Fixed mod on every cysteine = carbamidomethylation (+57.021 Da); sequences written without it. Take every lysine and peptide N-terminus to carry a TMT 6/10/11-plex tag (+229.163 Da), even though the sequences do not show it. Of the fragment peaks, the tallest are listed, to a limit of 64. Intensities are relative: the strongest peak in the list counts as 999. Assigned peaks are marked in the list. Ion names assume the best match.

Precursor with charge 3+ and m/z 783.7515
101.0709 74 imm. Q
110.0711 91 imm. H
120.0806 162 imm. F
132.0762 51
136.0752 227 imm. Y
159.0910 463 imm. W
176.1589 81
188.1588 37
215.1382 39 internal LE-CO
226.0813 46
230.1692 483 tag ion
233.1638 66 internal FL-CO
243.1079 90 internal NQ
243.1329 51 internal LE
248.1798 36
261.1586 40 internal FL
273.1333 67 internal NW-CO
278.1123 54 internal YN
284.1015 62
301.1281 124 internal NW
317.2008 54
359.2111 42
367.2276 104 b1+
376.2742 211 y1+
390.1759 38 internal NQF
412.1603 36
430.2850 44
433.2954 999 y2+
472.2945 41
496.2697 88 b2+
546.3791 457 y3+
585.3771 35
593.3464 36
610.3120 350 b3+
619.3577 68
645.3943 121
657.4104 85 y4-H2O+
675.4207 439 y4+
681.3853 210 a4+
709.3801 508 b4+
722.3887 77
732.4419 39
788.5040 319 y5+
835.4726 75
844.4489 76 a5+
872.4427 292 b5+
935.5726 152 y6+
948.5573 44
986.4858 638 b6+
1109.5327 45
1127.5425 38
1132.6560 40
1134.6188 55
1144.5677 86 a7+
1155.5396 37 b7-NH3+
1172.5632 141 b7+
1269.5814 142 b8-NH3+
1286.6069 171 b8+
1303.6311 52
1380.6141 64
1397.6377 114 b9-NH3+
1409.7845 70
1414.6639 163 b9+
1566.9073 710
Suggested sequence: HENVYNWNQFLELGK
Estimated confidence: 99%
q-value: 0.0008; Organism: Nematostella vectensis; Residues whose order the peaks leave open: none

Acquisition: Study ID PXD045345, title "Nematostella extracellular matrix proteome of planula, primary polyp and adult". The biological source of the sample is Nematostella vectensis. Conditions of this sample: material: decellularized mesoglea (extracellular matrix). enzyme=trypsin. The spectra were recorded on Q Exactive.